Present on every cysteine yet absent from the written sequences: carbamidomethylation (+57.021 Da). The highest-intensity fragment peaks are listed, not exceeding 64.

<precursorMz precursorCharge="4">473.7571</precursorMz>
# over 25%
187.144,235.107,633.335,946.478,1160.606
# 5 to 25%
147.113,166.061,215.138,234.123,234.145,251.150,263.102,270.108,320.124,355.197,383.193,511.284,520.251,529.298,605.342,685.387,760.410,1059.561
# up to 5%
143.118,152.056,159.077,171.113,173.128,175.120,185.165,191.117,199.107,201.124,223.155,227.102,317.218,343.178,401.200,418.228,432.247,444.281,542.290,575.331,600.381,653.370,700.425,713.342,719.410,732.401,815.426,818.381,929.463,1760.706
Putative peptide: IHPGDLVTIGECRPLSK, probability 0.99
Calculated mass: 1890.9986 Da; Precursor mass error: +0.4 ppm; Matched intensity: 70%; Bond coverage: 11 of 16; Protein's organism: Caenorhabditis elegans; Order not fixed by the main ion series: I1-H2, P3-D5, G10-E11, P14-L15
Assignments:
y1	147.113
y2	234.145
y4	444.281
y5	600.381
y6	760.410
y8	946.478
y9	1059.561
y10	1160.606
b2	251.150
b5	520.251
b6	633.335
b7	732.401
a2	223.155
a6	605.342
int IG-CO	143.118
int IG	171.113
int VT-CO	173.128
int TI-CO	187.144
int VT	201.124
int TI	215.138
int PGD	270.108
int PGDL	383.193
int TIGE	401.200

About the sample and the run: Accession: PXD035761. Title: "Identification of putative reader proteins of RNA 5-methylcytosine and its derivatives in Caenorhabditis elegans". The sample is from Caenorhabditis elegans. The sample: material: whole worm lysate, RNA bait pulldown; time: gravid adult; medium: NGM plates with E. coli HB101. The digestion used trypsin. The instrument used was Q Exactive. The software merged each recognised isotope cluster into one peak at charge 1.